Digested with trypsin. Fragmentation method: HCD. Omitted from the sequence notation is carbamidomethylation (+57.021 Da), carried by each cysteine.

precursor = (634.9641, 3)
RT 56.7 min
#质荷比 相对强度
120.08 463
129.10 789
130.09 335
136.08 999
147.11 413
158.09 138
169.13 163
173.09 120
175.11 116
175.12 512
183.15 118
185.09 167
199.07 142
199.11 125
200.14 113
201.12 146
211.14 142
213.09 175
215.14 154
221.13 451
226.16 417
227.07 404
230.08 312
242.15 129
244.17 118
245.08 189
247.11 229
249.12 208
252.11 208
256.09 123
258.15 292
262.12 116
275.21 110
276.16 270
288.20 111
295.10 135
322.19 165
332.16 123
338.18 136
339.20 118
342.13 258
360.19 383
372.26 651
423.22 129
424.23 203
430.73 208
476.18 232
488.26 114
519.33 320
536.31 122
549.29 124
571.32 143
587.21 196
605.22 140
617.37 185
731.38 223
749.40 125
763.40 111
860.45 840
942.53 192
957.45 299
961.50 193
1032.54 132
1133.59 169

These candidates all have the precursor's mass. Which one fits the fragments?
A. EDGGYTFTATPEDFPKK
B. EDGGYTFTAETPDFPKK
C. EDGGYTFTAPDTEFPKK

Answer: A
Match counts for b and y ions: 11 for A, 8 for B and 8 for C.

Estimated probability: 99%
Annotated peaks: {"147.11": "y1", "275.21": "y2", "372.26": "y3", "519.33": "y4", "763.40": "y6", "860.45": "y7", "430.73": "y7^2", "961.50": "y8", "1032.54": "y9", "1133.59": "y10", "245.08": "b2", "129.10": "y1-H2O", "130.09": "y1-NH3", "227.07": "b2-H2O", "605.22": "b6-H2O", "342.13": "PED internal", "120.08": "immonium F", "136.08": "immonium Y"}